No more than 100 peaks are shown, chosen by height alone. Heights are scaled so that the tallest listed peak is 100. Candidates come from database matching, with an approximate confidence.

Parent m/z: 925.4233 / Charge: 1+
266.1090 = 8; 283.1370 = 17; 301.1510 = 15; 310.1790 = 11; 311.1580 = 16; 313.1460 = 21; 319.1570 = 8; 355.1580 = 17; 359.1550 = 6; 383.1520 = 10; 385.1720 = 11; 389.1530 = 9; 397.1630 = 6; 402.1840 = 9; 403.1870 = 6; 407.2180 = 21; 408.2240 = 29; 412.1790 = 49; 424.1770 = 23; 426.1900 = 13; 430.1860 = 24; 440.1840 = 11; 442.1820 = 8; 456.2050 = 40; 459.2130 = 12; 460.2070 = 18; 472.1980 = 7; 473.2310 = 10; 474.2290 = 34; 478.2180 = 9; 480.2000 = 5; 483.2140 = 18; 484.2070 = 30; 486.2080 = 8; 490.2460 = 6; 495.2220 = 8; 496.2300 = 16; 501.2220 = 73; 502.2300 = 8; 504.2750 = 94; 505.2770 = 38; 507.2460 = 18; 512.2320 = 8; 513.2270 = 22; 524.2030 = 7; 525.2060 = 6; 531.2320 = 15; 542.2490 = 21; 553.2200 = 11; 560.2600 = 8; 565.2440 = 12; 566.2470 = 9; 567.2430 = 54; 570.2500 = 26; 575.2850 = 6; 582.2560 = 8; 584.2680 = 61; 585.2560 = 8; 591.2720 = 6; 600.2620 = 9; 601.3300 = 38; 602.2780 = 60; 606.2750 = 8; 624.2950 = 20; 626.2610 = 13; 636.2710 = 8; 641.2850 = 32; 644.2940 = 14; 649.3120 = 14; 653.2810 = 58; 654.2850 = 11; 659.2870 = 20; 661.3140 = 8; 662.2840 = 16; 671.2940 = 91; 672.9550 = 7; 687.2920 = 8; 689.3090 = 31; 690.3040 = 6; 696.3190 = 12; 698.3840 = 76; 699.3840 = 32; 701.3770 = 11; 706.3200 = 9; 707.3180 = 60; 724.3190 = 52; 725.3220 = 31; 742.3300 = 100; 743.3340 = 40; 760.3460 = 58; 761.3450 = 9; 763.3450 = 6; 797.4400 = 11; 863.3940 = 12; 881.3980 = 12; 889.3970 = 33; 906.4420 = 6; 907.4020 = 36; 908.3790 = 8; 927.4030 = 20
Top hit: AETQATSAF
Match probability: 0.99
Runners-up: none close
Backbone bonds with an ion: 6 of 8
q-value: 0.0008
Protein: Retinoblastoma-associated protein (RB1, P06400)
Location: 628-636
Organism: Homo sapiens
Stretches of unproven order: A1-T3
Fragment ions:
internal-TQA-H2O: 283.1370
internal-TQA: 301.1510
internal-ETQ: 359.1550
b4-H2O: 412.1790
b4: 430.1860
a5: 473.2310
y5-H2O: 478.2180
b5-H2O: 483.2140
b5-NH3: 484.2070
y5: 496.2300
b5: 501.2220
b5 isotope: 502.2300
b6-H2O: 584.2680
b6-NH3: 585.2560
b6: 602.2780
y6-H2O: 606.2750
y6: 624.2950
a7: 661.3140
b7-H2O: 671.2940
b7: 689.3090
b7 isotope: 690.3040
y7-H2O: 707.3180
b8-H2O: 742.3300
b8-H2O isotope: 743.3340
b8: 760.3460
b8 isotope: 761.3450
precursor-H2O: 907.4020
precursor-NH3: 908.3790

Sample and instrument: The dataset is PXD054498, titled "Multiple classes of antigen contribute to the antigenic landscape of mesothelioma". In terms of species, the sample is from Homo sapiens. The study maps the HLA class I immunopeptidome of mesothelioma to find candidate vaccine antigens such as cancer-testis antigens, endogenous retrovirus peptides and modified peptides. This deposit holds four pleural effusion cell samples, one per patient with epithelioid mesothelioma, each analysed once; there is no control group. The sample: material: pleural effusion cells; clinical group: epithelioid malignant pleural mesothelioma; extract: HLA class I peptides (W6/32 immunoprecipitation). No enzymatic digestion preceded the measurement of these peptides. The peptides were measured on Bruker Daltonics timsTOF series.